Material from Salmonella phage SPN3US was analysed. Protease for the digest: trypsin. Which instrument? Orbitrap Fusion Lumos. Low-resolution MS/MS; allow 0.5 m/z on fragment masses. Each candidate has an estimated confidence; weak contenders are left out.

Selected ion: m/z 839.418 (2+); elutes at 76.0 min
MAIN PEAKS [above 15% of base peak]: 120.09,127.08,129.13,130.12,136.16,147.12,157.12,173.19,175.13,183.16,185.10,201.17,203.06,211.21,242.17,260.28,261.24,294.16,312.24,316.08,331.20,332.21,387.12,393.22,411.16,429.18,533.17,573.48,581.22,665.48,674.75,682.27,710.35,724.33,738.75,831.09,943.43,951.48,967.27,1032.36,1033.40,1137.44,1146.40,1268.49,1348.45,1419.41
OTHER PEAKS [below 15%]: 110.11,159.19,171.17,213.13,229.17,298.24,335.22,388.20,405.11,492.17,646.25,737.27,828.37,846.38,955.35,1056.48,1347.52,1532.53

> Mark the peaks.
y(1)-H2O (129.13), y(1) (147.12), a(2) (175.13), b(2)-H2O (185.10), b(2) (203.06), y(2)-H2O (242.17), y(2) (260.28), b(3)-H2O (298.24), b(3) (316.08), y(3) (331.20), b(4) (387.12), y(4)-NH3 (429.18), y(5) (533.17), b(10)^2 (573.48), y(6) or y(11)^2 (646.25), y(12)^2 (682.27), b(9) (1032.36), b(12) (1347.52)

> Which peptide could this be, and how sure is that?
AMLANMRDELSDALK
Probability: 0.99

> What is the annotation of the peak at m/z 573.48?
m/z 573.48 is due to b(10)^2, that is, the first 10 residues (AMLANMRDEL), charge 2+.